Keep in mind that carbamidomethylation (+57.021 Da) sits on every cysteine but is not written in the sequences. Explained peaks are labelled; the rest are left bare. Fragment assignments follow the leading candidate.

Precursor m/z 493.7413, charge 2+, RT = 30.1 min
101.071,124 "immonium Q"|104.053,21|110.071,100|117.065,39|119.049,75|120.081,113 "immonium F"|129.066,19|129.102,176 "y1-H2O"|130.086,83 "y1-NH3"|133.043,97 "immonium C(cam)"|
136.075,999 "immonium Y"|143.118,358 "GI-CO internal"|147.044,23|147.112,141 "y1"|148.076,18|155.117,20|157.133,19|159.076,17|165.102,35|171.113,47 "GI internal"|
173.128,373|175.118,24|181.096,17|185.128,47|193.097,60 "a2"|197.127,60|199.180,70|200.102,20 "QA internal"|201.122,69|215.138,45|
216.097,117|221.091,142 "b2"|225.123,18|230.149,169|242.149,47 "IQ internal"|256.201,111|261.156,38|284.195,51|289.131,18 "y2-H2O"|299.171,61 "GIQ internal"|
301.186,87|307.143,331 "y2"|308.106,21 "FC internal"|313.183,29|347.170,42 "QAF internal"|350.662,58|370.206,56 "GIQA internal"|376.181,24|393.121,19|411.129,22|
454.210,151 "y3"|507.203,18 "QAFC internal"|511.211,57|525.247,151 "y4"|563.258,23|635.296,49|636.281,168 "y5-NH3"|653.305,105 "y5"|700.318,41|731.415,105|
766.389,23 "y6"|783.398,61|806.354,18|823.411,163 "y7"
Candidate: YGIQAFCK - 0.99
Calculated monoisotopic mass: 985.4691 Da; Mass error: -1.1 ppm; Bond coverage: 7 of 7; Precursor neutral mass: 985.468 Da; Order taken from the database: none

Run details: Sample source (organism): Homo sapiens. Conditions of this sample: run type: fraction series; strain: HCCLM3; material: cells; health: hepatocellular carcinoma; method: Q Exactive, data-dependent LC-MS/MS. Fragment ions were generated by HCD.